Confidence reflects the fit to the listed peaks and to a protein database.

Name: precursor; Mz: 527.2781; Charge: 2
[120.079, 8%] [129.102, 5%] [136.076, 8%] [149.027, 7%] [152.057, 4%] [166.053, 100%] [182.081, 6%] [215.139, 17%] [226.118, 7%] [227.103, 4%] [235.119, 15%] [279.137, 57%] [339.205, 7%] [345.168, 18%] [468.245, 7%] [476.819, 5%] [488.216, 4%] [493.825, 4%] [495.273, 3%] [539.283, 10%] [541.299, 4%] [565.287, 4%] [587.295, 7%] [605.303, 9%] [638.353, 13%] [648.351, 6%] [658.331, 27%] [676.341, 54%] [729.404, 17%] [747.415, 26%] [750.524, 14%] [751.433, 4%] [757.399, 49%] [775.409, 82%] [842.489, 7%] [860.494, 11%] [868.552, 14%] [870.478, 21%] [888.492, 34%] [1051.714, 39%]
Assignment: HPQLEAVLM(+15.99)
Posterior probability: 99%
Mods: oxidation on M9; Error: +8.7 ppm; Matched intensity: 79%; Bond coverage: 5 of 8; Measured neutral mass: 1052.542 Da
Assigned peaks: 166.053 = y1; 215.139 = y2-CH4SO; 226.118 = internal PQ; 235.119 = b2; 279.137 = y2; 339.205 = internal PQL; 345.168 = b3-H2O; 468.245 = internal PQLE; 495.273 = p-CH4SO^2+; 539.283 = internal PQLEA; 587.295 = b5-H2O; 605.303 = b5; 638.353 = internal PQLEAV; 648.351 = a6; 658.331 = b6-H2O; 676.341 = b6; 747.415 = a7; 757.399 = b7-H2O; 775.409 = b7; 860.494 = a8; 870.478 = b8-H2O; 888.492 = b8

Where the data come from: organism=Homo sapiens. The sample: strain: C1R.B*35:01; material: B-lymphoblastoid cells; genotype: transfected with HLA-B*35:01; treatment: uninfected; extract: HLA class I peptides immunopurified with W6/32 antibody; fraction: pool 3. Protease: none. Analysis was carried out on Q Exactive.